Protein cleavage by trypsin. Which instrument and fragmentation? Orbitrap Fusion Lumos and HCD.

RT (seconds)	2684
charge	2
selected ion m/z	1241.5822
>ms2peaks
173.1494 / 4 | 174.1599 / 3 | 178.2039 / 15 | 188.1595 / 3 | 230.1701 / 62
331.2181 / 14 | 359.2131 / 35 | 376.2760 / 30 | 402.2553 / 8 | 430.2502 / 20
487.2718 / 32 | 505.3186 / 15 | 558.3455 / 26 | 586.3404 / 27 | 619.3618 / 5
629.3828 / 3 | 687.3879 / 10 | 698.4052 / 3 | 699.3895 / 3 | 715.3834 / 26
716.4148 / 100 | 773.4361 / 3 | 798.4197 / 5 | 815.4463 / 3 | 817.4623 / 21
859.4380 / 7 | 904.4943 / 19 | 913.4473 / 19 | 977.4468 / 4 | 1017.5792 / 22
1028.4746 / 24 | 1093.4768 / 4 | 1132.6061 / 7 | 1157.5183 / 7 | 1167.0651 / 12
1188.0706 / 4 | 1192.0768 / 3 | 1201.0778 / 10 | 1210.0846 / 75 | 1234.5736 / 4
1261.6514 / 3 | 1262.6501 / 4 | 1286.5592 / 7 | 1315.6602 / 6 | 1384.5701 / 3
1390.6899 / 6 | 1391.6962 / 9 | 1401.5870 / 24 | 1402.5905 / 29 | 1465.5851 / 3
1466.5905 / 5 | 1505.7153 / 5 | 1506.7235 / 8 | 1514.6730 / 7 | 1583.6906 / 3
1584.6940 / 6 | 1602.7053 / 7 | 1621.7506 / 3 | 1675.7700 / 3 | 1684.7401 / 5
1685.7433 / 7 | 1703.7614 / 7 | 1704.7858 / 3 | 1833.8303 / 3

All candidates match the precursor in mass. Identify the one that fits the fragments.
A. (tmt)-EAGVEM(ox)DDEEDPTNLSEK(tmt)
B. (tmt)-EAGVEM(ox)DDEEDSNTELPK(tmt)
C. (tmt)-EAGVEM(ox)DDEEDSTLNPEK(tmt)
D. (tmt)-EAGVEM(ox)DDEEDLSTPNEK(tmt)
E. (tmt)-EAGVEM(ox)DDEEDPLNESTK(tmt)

Chosen: D ((tmt)-EAGVEM(ox)DDEEDLSTPNEK(tmt)). Counting the matched b and y ions gives 14 for A, 13 for B, 15 for C, 18 for D and 13 for E.

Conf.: almost certain
Marked peaks: 376.2760 is y1; 505.3186 is y2; 619.3618 is y3; 716.4148 is y4; 817.4623 is y5; 904.4943 is y6; 1017.5792 is y7; 1132.6061 is y8; 1261.6514 is y9; 1390.6899 is y10; 1505.7153 is y11; 359.2131 is b1; 430.2502 is b2; 487.2718 is b3; 586.3404 is b4; 715.3834 is b5; 977.4468 is b7; 1465.5851 is b11; 698.4052 is y4-18; 699.3895 is y4-17; 798.4197 is b6-64; 913.4473 is b7-64; 1028.4746 is b8-64; 1157.5183 is b9-64; 1286.5592 is b10-64; 1401.5870 is b11-64; 1514.6730 is b12-64; 331.2181 is a1; 402.2553 is a2; 558.3455 is a4; 687.3879 is a5; 230.1701 is whole tag; 1262.6501 is y9 13C; 1391.6962 is y10 13C; 1402.5905 is b11-64 13C; 1466.5905 is b11 13C; 1506.7235 is y11 13C